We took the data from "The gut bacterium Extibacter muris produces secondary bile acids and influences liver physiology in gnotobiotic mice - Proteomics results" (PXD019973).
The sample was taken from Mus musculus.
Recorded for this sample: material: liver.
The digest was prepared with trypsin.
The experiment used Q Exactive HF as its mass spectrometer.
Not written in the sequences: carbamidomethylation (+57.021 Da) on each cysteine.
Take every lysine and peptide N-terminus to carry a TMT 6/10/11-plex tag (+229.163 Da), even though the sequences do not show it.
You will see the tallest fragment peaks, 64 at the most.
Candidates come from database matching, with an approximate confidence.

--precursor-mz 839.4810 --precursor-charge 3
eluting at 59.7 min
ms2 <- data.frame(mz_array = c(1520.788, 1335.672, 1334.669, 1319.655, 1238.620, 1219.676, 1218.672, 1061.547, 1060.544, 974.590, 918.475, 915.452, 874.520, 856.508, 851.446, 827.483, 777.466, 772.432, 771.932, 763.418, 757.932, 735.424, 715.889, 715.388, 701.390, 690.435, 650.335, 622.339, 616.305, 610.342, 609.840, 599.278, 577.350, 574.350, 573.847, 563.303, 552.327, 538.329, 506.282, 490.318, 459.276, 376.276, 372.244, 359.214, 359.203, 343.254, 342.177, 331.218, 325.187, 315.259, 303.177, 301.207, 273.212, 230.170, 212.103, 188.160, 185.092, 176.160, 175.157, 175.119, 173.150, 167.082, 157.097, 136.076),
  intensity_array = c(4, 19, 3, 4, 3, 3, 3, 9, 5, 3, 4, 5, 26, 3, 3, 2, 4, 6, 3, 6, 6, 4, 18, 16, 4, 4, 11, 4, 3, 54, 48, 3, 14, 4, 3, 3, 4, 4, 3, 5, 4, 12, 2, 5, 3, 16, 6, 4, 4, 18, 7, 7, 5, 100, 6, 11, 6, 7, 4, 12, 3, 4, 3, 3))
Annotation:
376.276	y1+
490.318	y2+
577.350	y3+
690.435	y4+
777.466	y5+
874.520	y6+
301.207	b1+
372.244	b2+
459.276	b3+
552.327	b7++
1218.672	b8+
609.840	b8++
715.388	b10++
771.932	b11++
856.508	y6-H2O+
763.418	b11-NH3++
273.212	a1+
325.187	int. PNL
230.170	whole tag
610.342	b8++ 13C
715.889	b10++ 13C
772.432	b11++ 13C
1219.676	b8+ 13C
Top hit: AASGTKEDPNLVPSISNK via the M+1 peak [strong, 85%]
Modifications: only the fixed ones
Molecular formula: C101[13C]12H190N25[15N]3O35
Calculated mass: 2514.4262 Da
Bonds covered: 13 of 17
Measured neutral mass: 2515.421 Da (M+1 peak)
Residues whose order the peaks leave open: G4-E7, P9-N10